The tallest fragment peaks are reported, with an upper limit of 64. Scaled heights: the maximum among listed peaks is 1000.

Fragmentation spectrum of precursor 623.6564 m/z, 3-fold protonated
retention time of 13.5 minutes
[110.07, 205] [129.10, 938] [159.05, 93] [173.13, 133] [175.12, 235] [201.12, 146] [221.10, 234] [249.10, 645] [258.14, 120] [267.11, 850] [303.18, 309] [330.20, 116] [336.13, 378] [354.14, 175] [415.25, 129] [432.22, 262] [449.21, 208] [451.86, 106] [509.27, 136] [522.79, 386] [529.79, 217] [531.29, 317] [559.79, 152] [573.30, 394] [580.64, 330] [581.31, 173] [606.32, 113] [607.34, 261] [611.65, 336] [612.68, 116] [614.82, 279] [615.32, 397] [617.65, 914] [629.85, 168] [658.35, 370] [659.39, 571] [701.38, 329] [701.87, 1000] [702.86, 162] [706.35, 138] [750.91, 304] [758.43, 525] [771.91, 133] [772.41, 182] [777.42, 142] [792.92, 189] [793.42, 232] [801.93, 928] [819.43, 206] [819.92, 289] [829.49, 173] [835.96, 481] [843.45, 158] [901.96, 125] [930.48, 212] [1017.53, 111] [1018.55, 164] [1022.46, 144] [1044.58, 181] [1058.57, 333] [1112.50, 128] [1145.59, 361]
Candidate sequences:
  EHSLSGLSGGDAVKVEQR - 0.99
Mods: none
Chemical formula: C77H129N25O29
Theoretical neutral mass: 1867.9388 Da
Mass error: +4.6 ppm
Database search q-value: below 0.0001
Source protein: L-serine dehydratase (DEACI_0848, A0A8S0VY86)
Protein positions: 60-77
Stretches of unproven order: G9-D11, A12-V13
Assigned peaks:
175.12 y1
303.18 y2
432.22 y3
531.29 y4
659.39 y5
330.20 y5^2
829.49 y7
415.25 y7^2
1058.57 y10
529.79 y10^2
1145.59 y11
573.30 y11^2
629.85 y12^2
658.35 y13^2
701.87 y14^2
801.93 y16^2
580.64 y17^3
267.11 b2
354.14 b3
792.92 y16-18^2
793.42 y16-17^2
249.10 b2-18
336.13 b3-18
449.21 b4-18
706.35 b7-18
1022.46 b11-18
617.65 parent-18^3
173.13 internal SL-28
201.12 internal SL
110.07 imm(H)

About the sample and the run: Organism(s): Acididesulfobacillus acetoxydans. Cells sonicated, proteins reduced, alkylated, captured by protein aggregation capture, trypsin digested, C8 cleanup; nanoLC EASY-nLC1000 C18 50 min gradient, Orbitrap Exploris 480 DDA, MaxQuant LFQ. Sample conditions: strain: DSM 29876; material: cells; medium: anoxic basal medium with glycerol and yeast extract; time: mid-exponential phase; treatment: sulfate as electron acceptor (20 mM sulfate). Enzyme used for proteolysis: trypsin. The instrument was Orbitrap Exploris 480, and the fragmentation method was HCD.